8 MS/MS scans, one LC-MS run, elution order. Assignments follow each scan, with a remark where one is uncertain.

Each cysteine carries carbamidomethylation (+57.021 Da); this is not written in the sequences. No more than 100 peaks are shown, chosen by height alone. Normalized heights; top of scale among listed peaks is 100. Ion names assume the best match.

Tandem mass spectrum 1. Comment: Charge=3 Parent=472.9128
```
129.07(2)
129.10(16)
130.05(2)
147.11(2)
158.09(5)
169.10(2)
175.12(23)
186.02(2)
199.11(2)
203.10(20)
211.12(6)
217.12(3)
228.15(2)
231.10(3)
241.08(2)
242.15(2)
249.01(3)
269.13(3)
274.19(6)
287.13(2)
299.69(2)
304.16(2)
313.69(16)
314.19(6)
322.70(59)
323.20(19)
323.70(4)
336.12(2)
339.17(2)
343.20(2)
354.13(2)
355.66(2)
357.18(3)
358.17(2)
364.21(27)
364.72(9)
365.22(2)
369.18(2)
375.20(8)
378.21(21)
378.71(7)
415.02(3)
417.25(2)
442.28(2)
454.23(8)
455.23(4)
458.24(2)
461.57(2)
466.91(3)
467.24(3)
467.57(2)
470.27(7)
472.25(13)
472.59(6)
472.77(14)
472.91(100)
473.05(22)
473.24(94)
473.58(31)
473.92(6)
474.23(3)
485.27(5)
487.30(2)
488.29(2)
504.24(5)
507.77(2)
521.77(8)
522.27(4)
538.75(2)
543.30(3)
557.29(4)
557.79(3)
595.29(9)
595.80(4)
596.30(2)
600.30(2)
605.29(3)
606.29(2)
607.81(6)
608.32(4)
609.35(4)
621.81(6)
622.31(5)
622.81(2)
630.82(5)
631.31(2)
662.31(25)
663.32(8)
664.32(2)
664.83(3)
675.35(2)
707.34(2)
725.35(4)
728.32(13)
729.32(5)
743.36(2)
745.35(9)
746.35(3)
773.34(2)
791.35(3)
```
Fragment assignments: 175.12 -> y1+, 304.16 -> y2+, 375.20 -> y3+, 504.24 -> y4+, 605.29 -> y5+, 662.31 -> y6+, 791.35 -> y7+, 538.75 -> y9++, 595.29 -> y10++, 228.15 -> b2+, 470.27 -> b4+, 313.69 -> b5++, 378.21 -> b6++, 521.77 -> b9++, 557.29 -> b10++, 621.81 -> b11++, 158.09 -> y1-NH3+, 287.13 -> y2-NH3+, 358.17 -> y3-NH3+, 773.34 -> y7-H2O+, 664.83 -> y11-NH3++, 211.12 -> b2-NH3+, 609.35 -> b5-NH3+, 442.28 -> a4+, 466.91 -> parent-H2O+++, 467.24 -> parent-NH3+++, 472.91 -> parent+++, 314.19 -> b5++ isotope, 378.71 -> b6++ isotope, 467.57 -> parent-NH3+++ isotope, 473.24 -> parent+++ isotope, 473.58 -> parent+++ 2nd isotope, 473.92 -> parent+++ 3rd isotope, 522.27 -> b9++ isotope, 557.79 -> b10++ isotope, 595.80 -> y10++ isotope, 596.30 -> y10++ 2nd isotope, 606.29 -> y5+ isotope, 622.31 -> b11++ isotope, 622.81 -> b11++ 2nd isotope, 663.32 -> y6+ isotope, 664.32 -> y6+ 2nd isotope
Possible identities:
#1 ARLERQ(+0.98)GTEAQ(+0.98)R (99%)
Monoisotopic mass: 1415.7117 Da; Matched intensity: 56%; Bonds covered: 10 of 11; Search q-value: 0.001; Protein match: Filensin (BFSP1, Q12934)

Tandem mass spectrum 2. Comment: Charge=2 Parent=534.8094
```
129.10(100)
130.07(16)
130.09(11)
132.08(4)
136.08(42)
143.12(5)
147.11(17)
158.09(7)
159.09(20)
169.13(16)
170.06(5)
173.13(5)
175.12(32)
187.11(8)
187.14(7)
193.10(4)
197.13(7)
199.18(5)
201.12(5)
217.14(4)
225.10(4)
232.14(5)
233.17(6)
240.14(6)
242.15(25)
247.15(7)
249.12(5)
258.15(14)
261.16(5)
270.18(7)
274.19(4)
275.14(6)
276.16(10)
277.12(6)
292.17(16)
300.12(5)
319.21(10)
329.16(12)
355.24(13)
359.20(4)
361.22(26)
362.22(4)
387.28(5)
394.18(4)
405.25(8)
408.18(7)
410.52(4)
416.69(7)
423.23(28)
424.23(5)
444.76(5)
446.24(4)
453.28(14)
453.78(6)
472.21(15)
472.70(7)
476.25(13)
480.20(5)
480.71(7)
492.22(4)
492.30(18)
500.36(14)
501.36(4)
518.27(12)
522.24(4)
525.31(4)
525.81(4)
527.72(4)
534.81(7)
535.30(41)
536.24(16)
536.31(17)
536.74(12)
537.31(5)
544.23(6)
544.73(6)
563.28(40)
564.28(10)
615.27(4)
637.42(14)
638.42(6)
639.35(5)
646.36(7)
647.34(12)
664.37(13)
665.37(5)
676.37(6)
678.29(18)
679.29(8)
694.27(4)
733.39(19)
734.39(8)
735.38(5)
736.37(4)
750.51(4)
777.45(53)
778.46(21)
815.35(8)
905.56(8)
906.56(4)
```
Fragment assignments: 147.11 -> y1+, 276.16 -> y2+, 423.23 -> y3+, 664.37 -> y5+, 777.45 -> y6+, 905.56 -> y7+, 453.28 -> y7++, 292.17 -> b2+, 405.25 -> b3+, 129.10 -> y1-H2O+, 130.09 -> y1-NH3+, 258.15 -> y2-H2O+, 646.36 -> y5-H2O+, 647.34 -> y5-NH3+, 444.76 -> y7-NH3++, 275.14 -> b2-NH3+, 534.81 -> parent++, 355.24 -> IQI internal, 136.08 -> imm. Y, 424.23 -> y3+ isotope, 453.78 -> y7++ isotope, 665.37 -> y5+ isotope, 778.46 -> y6+ isotope, 906.56 -> y7+ isotope
Possible identities:
#1 YKIQIFEK (99%)
Monoisotopic mass: 1067.6015 Da; Matched intensity: 38%; Bonds covered: 6 of 7; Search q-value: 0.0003; Protein match: Gamma-crystallin S (CRYGS, P22914)

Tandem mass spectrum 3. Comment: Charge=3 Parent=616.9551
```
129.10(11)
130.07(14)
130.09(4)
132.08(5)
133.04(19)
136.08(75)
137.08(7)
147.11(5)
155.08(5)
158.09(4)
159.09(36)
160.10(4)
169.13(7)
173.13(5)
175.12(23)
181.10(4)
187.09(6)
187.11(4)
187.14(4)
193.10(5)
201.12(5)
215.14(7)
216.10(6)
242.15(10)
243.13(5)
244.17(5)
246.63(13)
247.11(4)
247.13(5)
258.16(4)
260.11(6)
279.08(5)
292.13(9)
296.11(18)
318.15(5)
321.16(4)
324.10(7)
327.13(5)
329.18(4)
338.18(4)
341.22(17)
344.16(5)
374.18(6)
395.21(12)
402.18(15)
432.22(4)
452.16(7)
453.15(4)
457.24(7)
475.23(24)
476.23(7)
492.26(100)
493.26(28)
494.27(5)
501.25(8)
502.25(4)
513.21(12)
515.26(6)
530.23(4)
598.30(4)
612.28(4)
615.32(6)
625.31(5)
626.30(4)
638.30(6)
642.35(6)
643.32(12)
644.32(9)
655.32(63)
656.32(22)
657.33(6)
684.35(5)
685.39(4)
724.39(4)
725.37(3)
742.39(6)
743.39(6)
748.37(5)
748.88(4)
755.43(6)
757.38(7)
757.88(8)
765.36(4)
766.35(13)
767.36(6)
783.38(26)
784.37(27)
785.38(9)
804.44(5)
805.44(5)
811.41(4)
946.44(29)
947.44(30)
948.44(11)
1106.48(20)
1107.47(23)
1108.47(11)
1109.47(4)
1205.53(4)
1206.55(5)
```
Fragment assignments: 175.12 -> y1+, 338.18 -> y2+, 395.21 -> y3+, 492.26 -> y4+, 246.63 -> y4++, 655.32 -> y5+, 783.38 -> y6+, 946.44 -> y7+, 1106.48 -> y8+, 242.15 -> b2+, 329.18 -> b3+, 457.24 -> b5+, 643.32 -> b6+, 742.39 -> b7+, 158.09 -> y1-NH3+, 321.16 -> y2-NH3+, 475.23 -> y4-NH3+, 638.30 -> y5-NH3+, 766.35 -> y6-NH3+, 625.31 -> b6-H2O+, 626.30 -> b6-NH3+, 724.39 -> b7-H2O+, 155.08 -> PG internal, 216.10 -> QS internal, 260.11 -> VC internal, 292.13 -> YQ internal, 296.11 -> CY-CO internal, 318.15 -> YPG internal, 324.10 -> CY internal, 344.16 -> QSGA internal, 402.18 -> SGAW internal, 452.16 -> CYQ internal, 133.04 -> imm. C(cam), 136.08 -> imm. Y, 159.09 -> imm. W, 137.08 -> imm. Y isotope, 160.10 -> imm. W isotope, 247.13 -> y4++ isotope, 476.23 -> y4-NH3+ isotope, 493.26 -> y4+ isotope, 494.27 -> y4+ 2nd isotope, 644.32 -> b6+ isotope, 656.32 -> y5+ isotope, 657.33 -> y5+ 2nd isotope, 743.39 -> b7+ isotope, 767.36 -> y6-NH3+ isotope, 947.44 -> y7+ isotope, 948.44 -> y7+ 2nd isotope
Possible identities:
#1 IQSGAWVCYQYPGYR picked at isotope +1 (85%)
#2 another sequence or form (15%)
Monoisotopic mass: 1846.8461 Da; Matched intensity: 69%; Bonds covered: 12 of 14; Protein match: Beta-crystallin A3 (CRYBA1, P05813)

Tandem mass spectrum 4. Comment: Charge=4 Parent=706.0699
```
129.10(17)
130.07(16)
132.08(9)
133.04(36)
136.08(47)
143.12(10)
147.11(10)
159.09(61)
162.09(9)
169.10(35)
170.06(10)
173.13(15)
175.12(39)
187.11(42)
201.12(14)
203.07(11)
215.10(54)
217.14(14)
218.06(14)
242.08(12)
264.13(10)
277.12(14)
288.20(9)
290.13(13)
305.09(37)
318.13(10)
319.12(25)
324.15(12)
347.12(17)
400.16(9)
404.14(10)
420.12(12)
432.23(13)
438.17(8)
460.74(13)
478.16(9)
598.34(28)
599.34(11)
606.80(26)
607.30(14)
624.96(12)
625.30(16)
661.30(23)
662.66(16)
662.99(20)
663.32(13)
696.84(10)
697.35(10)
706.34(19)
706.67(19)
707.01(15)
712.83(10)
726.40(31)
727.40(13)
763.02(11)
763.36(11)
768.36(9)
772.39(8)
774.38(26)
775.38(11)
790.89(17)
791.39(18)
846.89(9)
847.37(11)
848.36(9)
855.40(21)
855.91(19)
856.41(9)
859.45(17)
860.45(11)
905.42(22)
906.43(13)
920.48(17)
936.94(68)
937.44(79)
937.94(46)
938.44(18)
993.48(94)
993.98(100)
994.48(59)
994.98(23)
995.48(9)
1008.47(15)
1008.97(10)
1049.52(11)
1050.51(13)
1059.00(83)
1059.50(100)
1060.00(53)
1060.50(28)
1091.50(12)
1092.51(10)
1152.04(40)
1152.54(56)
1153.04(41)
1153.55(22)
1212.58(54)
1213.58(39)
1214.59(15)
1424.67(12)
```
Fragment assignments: 175.12 -> y1+, 288.20 -> y2+, 598.34 -> y4+, 726.40 -> y5+, 432.23 -> y6++, 920.48 -> y7+, 460.74 -> y7++, 1049.52 -> y8+, 1212.58 -> y9+, 606.80 -> y9++, 1424.67 -> y11+, 712.83 -> y11++, 790.89 -> y12++, 855.40 -> y13++, 936.94 -> y14++, 624.96 -> y14+++, 993.48 -> y15++, 662.66 -> y15+++, 1059.00 -> y16++, 1152.04 -> y17++, 768.36 -> y17+++, 215.10 -> b2+, 846.89 -> y13-NH3++, 187.11 -> a2+, 203.07 -> DS internal, 218.06 -> GC internal, 290.13 -> WM-CO internal, 305.09 -> SGC internal, 318.13 -> WM internal, 319.12 -> CW-CO internal, 347.12 -> CW internal, 404.14 -> GCW internal, 420.12 -> DSGC internal, 478.16 -> CWM internal, 133.04 -> imm. C(cam), 136.08 -> imm. Y, 159.09 -> imm. W, 599.34 -> y4+ isotope, 607.30 -> y9++ isotope, 625.30 -> y14+++ isotope, 662.99 -> y15+++ isotope, 663.32 -> y15+++ 2nd isotope, 727.40 -> y5+ isotope, 791.39 -> y12++ isotope, 855.91 -> y13++ isotope, 856.41 -> y13++ 2nd isotope, 937.44 -> y14++ isotope, 937.94 -> y14++ 2nd isotope, 938.44 -> y14++ 3rd isotope, 993.98 -> y15++ isotope, 994.48 -> y15++ 2nd isotope, 994.98 -> y15++ 3rd isotope, 1059.50 -> y16++ isotope, 1060.00 -> y16++ 2nd isotope, 1060.50 -> y16++ 3rd isotope, 1152.54 -> y17++ isotope, 1153.04 -> y17++ 2nd isotope, 1153.55 -> y17++ 3rd isotope, 1213.58 -> y9+ isotope, 1214.59 -> y9+ 2nd isotope
Possible identities:
#1 VDSGCWMLYERPN(+0.98)YQ(+0.98)GHQYFLR (98%)
Monoisotopic mass: 2820.2425 Da; Matched intensity: 77%; Bonds covered: 16 of 21; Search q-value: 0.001; Protein match: Gamma-crystallin A (CRYGA, P11844)

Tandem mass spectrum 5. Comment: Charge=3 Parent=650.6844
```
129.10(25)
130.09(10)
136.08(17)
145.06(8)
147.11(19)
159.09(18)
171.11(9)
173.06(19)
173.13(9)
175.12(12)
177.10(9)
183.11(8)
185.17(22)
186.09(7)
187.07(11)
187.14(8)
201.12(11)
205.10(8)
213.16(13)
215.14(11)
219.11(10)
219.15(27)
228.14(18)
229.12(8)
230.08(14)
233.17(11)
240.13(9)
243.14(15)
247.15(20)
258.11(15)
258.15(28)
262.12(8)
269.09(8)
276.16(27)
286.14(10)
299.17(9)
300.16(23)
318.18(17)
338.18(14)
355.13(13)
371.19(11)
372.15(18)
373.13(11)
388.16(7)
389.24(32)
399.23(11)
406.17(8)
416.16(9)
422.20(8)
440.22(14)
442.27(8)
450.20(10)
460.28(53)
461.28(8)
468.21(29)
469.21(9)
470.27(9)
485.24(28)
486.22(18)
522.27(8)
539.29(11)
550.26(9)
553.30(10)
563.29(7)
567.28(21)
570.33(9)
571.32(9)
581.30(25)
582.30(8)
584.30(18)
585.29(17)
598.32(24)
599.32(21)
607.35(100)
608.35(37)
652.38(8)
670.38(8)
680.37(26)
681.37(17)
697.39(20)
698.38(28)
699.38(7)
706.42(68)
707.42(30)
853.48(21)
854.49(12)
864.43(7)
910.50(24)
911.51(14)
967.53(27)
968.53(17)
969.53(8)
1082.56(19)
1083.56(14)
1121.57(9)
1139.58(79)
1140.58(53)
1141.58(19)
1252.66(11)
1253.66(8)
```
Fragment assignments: 147.11 -> y1+, 276.16 -> y2+, 389.24 -> y3+, 460.28 -> y4+, 607.35 -> y5+, 706.42 -> y6+, 853.48 -> y7+, 910.50 -> y8+, 967.53 -> y9+, 1082.56 -> y10+, 1139.58 -> y11+, 1252.66 -> y12+, 229.12 -> b2+, 300.16 -> b3+, 486.22 -> b5+, 698.38 -> b7+, 129.10 -> y1-H2O+, 130.09 -> y1-NH3+, 258.15 -> y2-H2O+, 1121.57 -> y11-H2O+, 468.21 -> b5-H2O+, 581.30 -> b6-H2O+, 680.37 -> b7-H2O+, 201.12 -> a2+, 670.38 -> a7+, 145.06 -> GD-CO internal, 171.11 -> IG internal, 173.06 -> GD internal, 177.10 -> GF-CO internal, 185.17 -> IV-CO internal, 187.07 -> N(+0.98)A internal, 205.10 -> GF internal, 213.16 -> IV internal, 215.14 -> EI-CO internal, 219.11 -> FA internal, 219.15 -> FV-CO internal, 230.08 -> GDG internal, 243.14 -> EI internal, 247.15 -> FV internal, 258.11 -> AGE internal, 262.12 -> GGF internal, 286.14 -> IGD internal, 318.18 -> VFA internal, 371.19 -> AGEI internal, 373.13 -> N(+0.98)AGE internal, 399.23 -> GEIV internal, 461.28 -> y4+ isotope, 469.21 -> b5-H2O+ isotope, 582.30 -> b6-H2O+ isotope, 608.35 -> y5+ isotope, 681.37 -> b7-H2O+ isotope, 699.38 -> b7+ isotope, 707.42 -> y6+ isotope, 854.49 -> y7+ isotope, 911.51 -> y8+ isotope, 968.53 -> y9+ isotope, 969.53 -> y9+ 2nd isotope, 1083.56 -> y10+ isotope, 1140.58 -> y11+ isotope, 1141.58 -> y11+ 2nd isotope, 1253.66 -> y12+ isotope
Possible identities:
#1 LN(+0.98)AGEIVIGDGGFVFALEK (50%)
#2 LNAGEIVIGDGGFVFALEK picked at isotope +1 (30%)
#3 another sequence or form (20%)
Deamidation and a 13C precursor both add about 1 Da.

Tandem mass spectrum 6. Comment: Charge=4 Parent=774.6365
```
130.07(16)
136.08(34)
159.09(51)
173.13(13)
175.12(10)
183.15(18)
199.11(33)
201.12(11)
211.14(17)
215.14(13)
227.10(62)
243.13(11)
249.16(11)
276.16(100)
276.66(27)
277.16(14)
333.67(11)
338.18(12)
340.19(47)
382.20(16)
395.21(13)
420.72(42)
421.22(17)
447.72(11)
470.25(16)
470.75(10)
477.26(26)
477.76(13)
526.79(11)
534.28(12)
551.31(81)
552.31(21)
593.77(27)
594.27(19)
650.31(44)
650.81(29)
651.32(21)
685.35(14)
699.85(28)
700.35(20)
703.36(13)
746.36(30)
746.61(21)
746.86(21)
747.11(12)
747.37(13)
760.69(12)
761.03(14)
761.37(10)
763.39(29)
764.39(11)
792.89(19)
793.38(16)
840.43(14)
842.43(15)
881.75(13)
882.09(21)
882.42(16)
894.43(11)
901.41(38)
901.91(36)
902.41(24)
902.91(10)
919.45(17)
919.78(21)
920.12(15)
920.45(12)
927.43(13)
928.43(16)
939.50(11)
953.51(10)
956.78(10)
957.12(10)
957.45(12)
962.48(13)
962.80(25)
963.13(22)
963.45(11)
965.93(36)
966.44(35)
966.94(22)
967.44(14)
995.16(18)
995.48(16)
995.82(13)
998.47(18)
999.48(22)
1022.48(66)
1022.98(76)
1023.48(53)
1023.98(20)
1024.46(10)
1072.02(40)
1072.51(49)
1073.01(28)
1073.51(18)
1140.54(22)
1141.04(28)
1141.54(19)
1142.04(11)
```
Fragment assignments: 175.12 -> y1+, 551.31 -> y4+, 276.16 -> y4++, 333.67 -> y5++, 763.39 -> y6+, 382.20 -> y6++, 894.43 -> y7+, 447.72 -> y7++, 593.77 -> y9++, 650.31 -> y10++, 699.85 -> y11++, 792.89 -> y12++, 901.41 -> y14++, 965.93 -> y15++, 1022.48 -> y16++, 1072.02 -> y17++, 1140.54 -> y18++, 760.69 -> y18+++, 881.75 -> y21+++, 919.45 -> y22+++, 962.48 -> y23+++, 211.14 -> b2+, 340.19 -> b3+, 703.36 -> b6+, 953.51 -> b8+, 477.26 -> b8++, 526.79 -> b9++, 534.28 -> y4-NH3+, 746.36 -> y6-NH3+, 685.35 -> b6-H2O+, 840.43 -> b14-H2O++, 183.15 -> a2+, 173.13 -> SL-CO internal, 199.11 -> PE-CO internal, 201.12 -> SL internal, 215.14 -> EI-CO internal, 227.10 -> PE internal, 243.13 -> EI internal, 249.16 -> IY-CO internal, 277.16 -> IY internal, 338.18 -> SLH internal, 136.08 -> imm. Y, 159.09 -> imm. W, 276.66 -> y4++ isotope, 477.76 -> b8++ isotope, 552.31 -> y4+ isotope, 594.27 -> y9++ isotope, 650.81 -> y10++ isotope, 651.32 -> y10++ 2nd isotope, 700.35 -> y11++ isotope, 761.03 -> y18+++ isotope, 761.37 -> y18+++ 2nd isotope, 764.39 -> y6+ isotope, 793.38 -> y12++ isotope, 882.09 -> y21+++ isotope, 882.42 -> y21+++ 2nd isotope, 901.91 -> y14++ isotope, 902.41 -> y14++ 2nd isotope, 902.91 -> y14++ 3rd isotope, 919.78 -> y22+++ isotope, 920.12 -> y22+++ 2nd isotope, 920.45 -> y22+++ 3rd isotope, 966.44 -> y15++ isotope, 966.94 -> y15++ 2nd isotope, 967.44 -> y15++ 3rd isotope, 1022.98 -> y16++ isotope, 1023.48 -> y16++ 2nd isotope, 1023.98 -> y16++ 3rd isotope, 1072.51 -> y17++ isotope, 1073.01 -> y17++ 2nd isotope, 1073.51 -> y17++ 3rd isotope, 1141.04 -> y18++ isotope, 1141.54 -> y18++ 2nd isotope, 1142.04 -> y18++ 3rd isotope
Possible identities:
#1 LPEIYSLHVLEGCWVLYEMPN(+0.98)YRGR (99%)
Monoisotopic mass: 3094.5045 Da; Matched intensity: 81%; Bonds covered: 18 of 24; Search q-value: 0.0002; Protein match: Gamma-crystallin A (CRYGA, P11844)

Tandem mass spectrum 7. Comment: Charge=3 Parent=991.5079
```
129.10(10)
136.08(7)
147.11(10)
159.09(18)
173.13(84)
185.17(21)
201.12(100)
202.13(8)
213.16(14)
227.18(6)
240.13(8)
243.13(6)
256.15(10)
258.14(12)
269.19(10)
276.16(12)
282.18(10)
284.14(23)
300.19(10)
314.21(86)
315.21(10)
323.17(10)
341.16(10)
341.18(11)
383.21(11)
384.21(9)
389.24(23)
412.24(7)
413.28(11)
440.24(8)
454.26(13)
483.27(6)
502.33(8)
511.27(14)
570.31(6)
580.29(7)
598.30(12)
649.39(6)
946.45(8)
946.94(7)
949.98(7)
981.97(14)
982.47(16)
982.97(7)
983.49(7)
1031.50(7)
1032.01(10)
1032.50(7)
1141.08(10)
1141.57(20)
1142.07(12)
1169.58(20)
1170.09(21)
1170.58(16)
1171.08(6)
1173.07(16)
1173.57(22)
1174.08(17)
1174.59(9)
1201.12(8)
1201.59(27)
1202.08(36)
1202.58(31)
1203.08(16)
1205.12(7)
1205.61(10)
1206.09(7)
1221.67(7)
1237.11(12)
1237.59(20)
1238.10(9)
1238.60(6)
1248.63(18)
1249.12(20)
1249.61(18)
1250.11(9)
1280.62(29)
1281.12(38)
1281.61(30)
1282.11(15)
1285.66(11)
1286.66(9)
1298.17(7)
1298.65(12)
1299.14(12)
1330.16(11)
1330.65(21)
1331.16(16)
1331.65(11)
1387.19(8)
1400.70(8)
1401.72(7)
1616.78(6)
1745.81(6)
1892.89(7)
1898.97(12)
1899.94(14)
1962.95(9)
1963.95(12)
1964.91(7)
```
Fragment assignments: 147.11 -> y1+, 276.16 -> y2+, 389.24 -> y3+, 502.33 -> y4+, 649.39 -> y5+, 1285.66 -> y10+, 1400.70 -> y11+, 946.45 -> y15++, 1962.95 -> y16+, 981.97 -> y16++, 1031.50 -> y17++, 1173.07 -> y19++, 1201.59 -> y20++, 1237.11 -> y21++, 1280.62 -> y22++, 1330.16 -> y23++, 201.12 -> b2+, 314.21 -> b3+, 413.28 -> b4+, 129.10 -> y1-H2O+, 258.14 -> y2-H2O+, 1221.67 -> y10-CH4SO+, 1169.58 -> y20-CH4SO++, 173.13 -> a2+, 185.17 -> IV-CO internal, 213.16 -> IV internal, 227.18 -> II internal, 243.13 -> LE internal, 256.15 -> PW-CO internal, 282.18 -> IVS-H2O internal, 284.14 -> PW internal, 300.19 -> IVS internal, 341.16 -> GPW internal, 383.21 -> PWV internal, 159.09 -> imm. W, 202.13 -> b2+ isotope, 315.21 -> b3+ isotope, 946.94 -> y15++ isotope, 982.47 -> y16++ isotope, 982.97 -> y16++ 2nd isotope, 1032.01 -> y17++ isotope, 1170.09 -> y20-CH4SO++ isotope, 1173.57 -> y19++ isotope, 1174.08 -> y19++ 2nd isotope, 1174.59 -> y19++ 3rd isotope, 1202.08 -> y20++ isotope, 1202.58 -> y20++ 2nd isotope, 1203.08 -> y20++ 3rd isotope, 1281.12 -> y22++ isotope, 1281.61 -> y22++ 2nd isotope, 1282.11 -> y22++ 3rd isotope, 1286.66 -> y10+ isotope, 1963.95 -> y16+ isotope
Possible identities:
#1 SIIVSAGPWVAFEQSN(+0.98)FRGEM(+15.99)FILEK (90%)
Monoisotopic mass: 2971.4790 Da; Matched intensity: 67%; Bonds covered: 16 of 25; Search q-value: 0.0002; Protein match: Beta-crystallin B1 (CRYBB1, P53674)

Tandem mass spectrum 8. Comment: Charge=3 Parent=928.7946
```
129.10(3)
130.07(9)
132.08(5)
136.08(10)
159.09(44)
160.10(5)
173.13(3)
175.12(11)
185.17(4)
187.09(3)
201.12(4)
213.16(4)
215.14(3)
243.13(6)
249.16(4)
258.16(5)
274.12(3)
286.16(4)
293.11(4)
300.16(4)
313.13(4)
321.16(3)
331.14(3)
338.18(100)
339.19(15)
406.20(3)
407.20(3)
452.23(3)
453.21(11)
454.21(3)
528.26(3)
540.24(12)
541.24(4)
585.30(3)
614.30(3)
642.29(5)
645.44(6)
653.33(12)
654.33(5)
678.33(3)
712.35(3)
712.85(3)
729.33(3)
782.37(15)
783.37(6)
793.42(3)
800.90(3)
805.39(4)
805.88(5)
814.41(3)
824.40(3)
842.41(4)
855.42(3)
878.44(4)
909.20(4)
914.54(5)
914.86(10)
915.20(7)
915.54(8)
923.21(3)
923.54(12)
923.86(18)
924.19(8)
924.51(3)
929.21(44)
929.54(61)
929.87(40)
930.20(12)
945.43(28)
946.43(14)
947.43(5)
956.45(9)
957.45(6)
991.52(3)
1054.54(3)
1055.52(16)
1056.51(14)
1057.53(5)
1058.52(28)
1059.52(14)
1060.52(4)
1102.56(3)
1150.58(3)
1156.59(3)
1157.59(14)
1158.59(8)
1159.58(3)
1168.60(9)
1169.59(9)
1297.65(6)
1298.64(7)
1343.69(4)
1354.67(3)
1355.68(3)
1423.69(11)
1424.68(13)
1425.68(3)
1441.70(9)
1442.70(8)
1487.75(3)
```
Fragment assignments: 175.12 -> y1+, 338.18 -> y2+, 453.21 -> y3+, 540.24 -> y4+, 653.33 -> y5+, 782.37 -> y6+, 945.43 -> y7+, 1058.52 -> y8+, 1157.59 -> y9+, 642.29 -> b5+, 729.33 -> b6+, 842.41 -> b7+, 956.45 -> b8+, 1055.52 -> b9+, 528.26 -> b9++, 1168.60 -> b10+, 1297.65 -> b11+, 1354.67 -> b12+, 1441.70 -> b13+, 321.16 -> y2-NH3+, 824.40 -> b7-H2O+, 1423.69 -> b13-H2O+, 1424.68 -> b13-NH3+, 712.35 -> b13-H2O++, 805.39 -> b14-H2O++, 805.88 -> b14-NH3++, 855.42 -> b15-NH3++, 614.30 -> a5+, 173.13 -> SL-CO internal, 185.17 -> VL-CO internal, 201.12 -> SL internal, 213.16 -> VL internal, 215.14 -> EI-CO internal, 243.13 -> EI internal, 258.16 -> WV-CO internal, 274.12 -> SW internal, 286.16 -> WV internal, 293.11 -> YE internal, 300.16 -> LEG internal, 313.13 -> GSW-H2O internal, 331.14 -> GSW internal, 406.20 -> LYE internal, 452.23 -> HSLN internal, 136.08 -> imm. Y, 159.09 -> imm. W, 160.10 -> imm. W isotope, 339.19 -> y2+ isotope, 454.21 -> y3+ isotope, 541.24 -> y4+ isotope, 654.33 -> y5+ isotope, 712.85 -> b13-H2O++ isotope, 783.37 -> y6+ isotope, 946.43 -> y7+ isotope, 947.43 -> y7+ 2nd isotope, 1056.51 -> b9+ isotope, 1059.52 -> y8+ isotope, 1158.59 -> y9+ isotope, 1159.58 -> y9+ 2nd isotope, 1298.64 -> b11+ isotope, 1355.68 -> b12+ isotope, 1425.68 -> b13-NH3+ isotope, 1442.70 -> b13+ isotope
Possible identities:
#1 FN(+0.98)EIHSLNVLEGSWVLYELSN(+0.98)YR (98%)
Monoisotopic mass: 2783.3443 Da; Matched intensity: 64%; Bonds covered: 18 of 22; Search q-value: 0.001; Protein match: Gamma-crystallin D (CRYGD, P07320)

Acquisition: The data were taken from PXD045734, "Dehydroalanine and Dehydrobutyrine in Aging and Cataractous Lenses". Biological source: Homo sapiens. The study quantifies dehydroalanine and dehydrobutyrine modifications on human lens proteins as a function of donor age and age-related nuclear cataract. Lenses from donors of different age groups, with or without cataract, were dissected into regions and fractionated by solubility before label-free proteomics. The sample: material: lens fiber cells; extract: urea-insoluble fraction; lens region: inner nucleus. The enzyme used for digestion was trypsin. Which instrument and fragmentation? Q Exactive and HCD.